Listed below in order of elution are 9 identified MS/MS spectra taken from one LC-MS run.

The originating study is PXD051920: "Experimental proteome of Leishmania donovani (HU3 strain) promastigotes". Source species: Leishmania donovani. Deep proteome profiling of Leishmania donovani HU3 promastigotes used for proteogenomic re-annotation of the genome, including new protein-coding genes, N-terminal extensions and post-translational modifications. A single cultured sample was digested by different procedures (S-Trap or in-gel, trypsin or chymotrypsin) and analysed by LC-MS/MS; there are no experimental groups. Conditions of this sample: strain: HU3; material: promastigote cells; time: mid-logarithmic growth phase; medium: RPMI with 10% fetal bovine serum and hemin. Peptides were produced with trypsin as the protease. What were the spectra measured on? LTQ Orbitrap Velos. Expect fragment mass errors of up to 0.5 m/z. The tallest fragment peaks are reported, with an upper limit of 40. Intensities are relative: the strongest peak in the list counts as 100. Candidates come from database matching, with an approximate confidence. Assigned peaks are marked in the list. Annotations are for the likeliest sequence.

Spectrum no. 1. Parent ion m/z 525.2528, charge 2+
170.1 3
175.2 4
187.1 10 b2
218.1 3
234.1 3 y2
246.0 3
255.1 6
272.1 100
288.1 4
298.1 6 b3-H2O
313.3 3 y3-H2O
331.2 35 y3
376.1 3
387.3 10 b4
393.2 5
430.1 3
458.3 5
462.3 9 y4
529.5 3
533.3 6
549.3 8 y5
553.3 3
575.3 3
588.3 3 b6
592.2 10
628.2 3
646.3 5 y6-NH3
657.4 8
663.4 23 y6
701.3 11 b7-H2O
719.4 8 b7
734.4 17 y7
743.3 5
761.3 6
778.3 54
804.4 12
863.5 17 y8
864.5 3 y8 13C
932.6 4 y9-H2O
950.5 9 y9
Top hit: VSEANSMPSK (99%)
PTMs: none
Monoisotopic mass: 1048.4859 Da
Cleavages seen: 8 of 9

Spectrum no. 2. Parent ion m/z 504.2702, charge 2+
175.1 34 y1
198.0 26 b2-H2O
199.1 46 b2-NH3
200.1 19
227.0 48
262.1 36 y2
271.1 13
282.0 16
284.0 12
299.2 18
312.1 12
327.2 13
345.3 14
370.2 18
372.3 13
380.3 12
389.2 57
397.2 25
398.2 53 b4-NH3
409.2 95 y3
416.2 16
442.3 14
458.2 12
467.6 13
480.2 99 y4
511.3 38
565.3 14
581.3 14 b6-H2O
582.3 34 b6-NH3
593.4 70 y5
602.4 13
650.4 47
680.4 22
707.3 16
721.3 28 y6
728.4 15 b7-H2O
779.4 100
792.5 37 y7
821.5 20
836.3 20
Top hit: QSAQLAFSR (99%)
PTMs: none
Monoisotopic mass: 1006.5196 Da
Cleavages seen: 7 of 8

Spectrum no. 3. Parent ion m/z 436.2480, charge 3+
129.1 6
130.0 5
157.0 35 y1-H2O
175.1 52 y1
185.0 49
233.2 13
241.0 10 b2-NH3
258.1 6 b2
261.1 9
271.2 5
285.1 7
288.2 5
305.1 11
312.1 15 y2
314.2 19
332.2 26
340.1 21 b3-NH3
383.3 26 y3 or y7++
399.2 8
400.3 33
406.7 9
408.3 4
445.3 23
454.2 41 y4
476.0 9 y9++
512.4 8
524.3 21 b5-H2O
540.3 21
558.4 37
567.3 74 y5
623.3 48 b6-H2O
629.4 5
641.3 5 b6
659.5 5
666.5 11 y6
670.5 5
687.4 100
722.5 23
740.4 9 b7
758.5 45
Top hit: QEVANVVIAAHR (99%)
PTMs: none
Monoisotopic mass: 1305.7153 Da
Cleavages seen: 7 of 11
Species: Leishmania donovani

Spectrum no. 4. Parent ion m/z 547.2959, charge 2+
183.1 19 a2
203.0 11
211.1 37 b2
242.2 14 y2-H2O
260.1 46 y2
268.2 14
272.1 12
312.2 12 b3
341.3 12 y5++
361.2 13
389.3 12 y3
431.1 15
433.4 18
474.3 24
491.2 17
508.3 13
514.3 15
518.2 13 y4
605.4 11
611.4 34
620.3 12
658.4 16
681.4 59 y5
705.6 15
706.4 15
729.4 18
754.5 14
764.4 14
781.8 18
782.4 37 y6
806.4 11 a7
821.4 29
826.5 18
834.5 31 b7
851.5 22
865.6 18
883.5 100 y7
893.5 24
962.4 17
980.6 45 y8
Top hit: LPTTYEELK (99%)
PTMs: none
Monoisotopic mass: 1092.5703 Da
Cleavages seen: 7 of 8
Species: Leishmania donovani

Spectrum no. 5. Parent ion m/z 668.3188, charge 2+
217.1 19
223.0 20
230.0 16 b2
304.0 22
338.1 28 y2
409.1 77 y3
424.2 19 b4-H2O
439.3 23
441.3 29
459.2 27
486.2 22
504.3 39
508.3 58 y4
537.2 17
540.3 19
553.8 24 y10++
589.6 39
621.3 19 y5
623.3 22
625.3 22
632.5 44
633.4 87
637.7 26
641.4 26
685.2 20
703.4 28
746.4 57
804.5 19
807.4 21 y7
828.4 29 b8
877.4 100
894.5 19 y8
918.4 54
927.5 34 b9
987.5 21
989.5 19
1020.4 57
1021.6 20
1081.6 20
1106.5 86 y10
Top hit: NDPDSDALVAYR (99%)
PTMs: none
Monoisotopic mass: 1334.6103 Da
Cleavages seen: 7 of 11
Species: Leishmania donovani

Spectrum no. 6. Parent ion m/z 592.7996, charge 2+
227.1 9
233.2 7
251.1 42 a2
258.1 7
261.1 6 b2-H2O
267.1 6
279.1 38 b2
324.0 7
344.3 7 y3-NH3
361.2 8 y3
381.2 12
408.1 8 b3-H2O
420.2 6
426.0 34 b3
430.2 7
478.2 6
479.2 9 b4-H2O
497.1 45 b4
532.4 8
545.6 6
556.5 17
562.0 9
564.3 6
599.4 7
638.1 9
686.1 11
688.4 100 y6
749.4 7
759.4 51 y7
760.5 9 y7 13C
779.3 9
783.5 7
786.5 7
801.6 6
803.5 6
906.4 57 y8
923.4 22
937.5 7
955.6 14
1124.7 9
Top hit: DYFAPTETLK (90%)
PTMs: none
Monoisotopic mass: 1183.5761 Da
Cleavages seen: 4 of 9

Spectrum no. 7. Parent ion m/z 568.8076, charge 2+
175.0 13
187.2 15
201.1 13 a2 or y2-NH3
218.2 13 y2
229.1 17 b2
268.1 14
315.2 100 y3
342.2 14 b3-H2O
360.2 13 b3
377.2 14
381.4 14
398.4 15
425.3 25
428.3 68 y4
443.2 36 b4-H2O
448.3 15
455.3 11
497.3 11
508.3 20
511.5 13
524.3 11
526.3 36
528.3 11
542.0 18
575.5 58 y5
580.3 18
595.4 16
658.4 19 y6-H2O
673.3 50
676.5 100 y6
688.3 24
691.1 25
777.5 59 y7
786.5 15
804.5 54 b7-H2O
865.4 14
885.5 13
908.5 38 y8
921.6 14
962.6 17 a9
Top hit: EVMTTFLPAK (99%)
PTMs: none
Monoisotopic mass: 1135.5947 Da
Cleavages seen: 7 of 9

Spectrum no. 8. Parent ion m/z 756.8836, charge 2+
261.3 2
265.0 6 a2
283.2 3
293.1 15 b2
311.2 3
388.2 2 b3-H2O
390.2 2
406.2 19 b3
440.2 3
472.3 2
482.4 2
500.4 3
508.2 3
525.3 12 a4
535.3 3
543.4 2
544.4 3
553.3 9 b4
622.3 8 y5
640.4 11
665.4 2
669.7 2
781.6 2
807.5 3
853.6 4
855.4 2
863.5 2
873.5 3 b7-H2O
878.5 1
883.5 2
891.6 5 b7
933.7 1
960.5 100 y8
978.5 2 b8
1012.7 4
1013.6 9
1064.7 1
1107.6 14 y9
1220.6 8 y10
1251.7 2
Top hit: YELFPQLSSSWR (99%)
PTMs: none
Monoisotopic mass: 1511.7409 Da
Cleavages seen: 5 of 11

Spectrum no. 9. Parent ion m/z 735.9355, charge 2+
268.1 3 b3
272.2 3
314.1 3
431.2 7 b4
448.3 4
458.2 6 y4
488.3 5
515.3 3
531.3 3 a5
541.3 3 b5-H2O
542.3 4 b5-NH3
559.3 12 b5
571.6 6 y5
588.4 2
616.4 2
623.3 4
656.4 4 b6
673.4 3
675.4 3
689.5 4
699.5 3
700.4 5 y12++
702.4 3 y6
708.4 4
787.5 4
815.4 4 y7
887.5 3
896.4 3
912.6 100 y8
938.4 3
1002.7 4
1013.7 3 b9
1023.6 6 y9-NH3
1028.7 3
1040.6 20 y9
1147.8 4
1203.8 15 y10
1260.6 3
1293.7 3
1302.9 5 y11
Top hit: APVYQPLMLGILR (99%)
PTMs: none
Monoisotopic mass: 1469.8428 Da
Cleavages seen: 9 of 12